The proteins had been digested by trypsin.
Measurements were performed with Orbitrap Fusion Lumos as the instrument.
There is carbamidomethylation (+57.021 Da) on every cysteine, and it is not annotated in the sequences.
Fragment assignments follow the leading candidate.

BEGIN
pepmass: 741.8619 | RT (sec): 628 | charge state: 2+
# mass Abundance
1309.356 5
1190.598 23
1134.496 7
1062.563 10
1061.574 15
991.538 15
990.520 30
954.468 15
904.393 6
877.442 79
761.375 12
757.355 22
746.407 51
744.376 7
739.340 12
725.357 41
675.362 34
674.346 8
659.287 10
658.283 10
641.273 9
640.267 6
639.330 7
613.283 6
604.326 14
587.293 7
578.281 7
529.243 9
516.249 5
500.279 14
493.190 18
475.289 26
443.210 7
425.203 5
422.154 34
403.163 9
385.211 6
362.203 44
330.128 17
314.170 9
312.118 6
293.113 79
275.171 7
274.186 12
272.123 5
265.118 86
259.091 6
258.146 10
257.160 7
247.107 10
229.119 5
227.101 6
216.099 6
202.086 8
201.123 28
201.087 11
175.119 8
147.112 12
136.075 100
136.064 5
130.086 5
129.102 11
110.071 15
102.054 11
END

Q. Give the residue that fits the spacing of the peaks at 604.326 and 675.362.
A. Gap of 71.036 observed, consistent with residue mass 71.037 for alanine (A).

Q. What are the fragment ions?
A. 147.112 -> y1 +K, 275.171 -> y2 +Q, 362.203 -> y3 +S, 475.289 -> y4 +I, 604.326 -> y5 +E, 675.362 -> y6 +A, 746.407 -> y7 +A, 877.442 -> y8 +M, 990.520 -> y9 +L, 1061.574 -> y10 +A, 1190.598 -> y11 +E, 293.113 -> b2 +YE, 422.154 -> b3 +E, 493.190 -> b4 +A, 129.102 -> y1-H2O, 130.086 -> y1-NH3, 257.160 -> y2-H2O, 258.146 -> y2-NH3, 587.293 -> y5-NH3, 265.118 -> a2, 201.087 -> int(EA), 201.123 -> int(IS), 216.099 -> int(SQ), 259.091 -> int(EE), 272.123 -> int(AAE), 312.118 -> int(EEA-H2O), 314.170 -> int(EAL), 330.128 -> int(EEA), 403.163 -> int(MAAE), 443.210 -> int(EEAL), 102.054 -> imm. E, 136.075 -> imm. Y

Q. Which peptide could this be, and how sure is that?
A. YEEALMAAEISQK
Assignment confidence: firm, 99%
Next best: none

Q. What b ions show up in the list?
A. b2, b3 and b4.

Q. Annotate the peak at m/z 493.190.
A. The signal at m/z 493.190 corresponds to b4, namely the first 4 residues (YEEA), charge 1+.

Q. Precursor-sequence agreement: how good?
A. Using the theoretical m/z of 741.8609, one obtains an error of +1.4 ppm.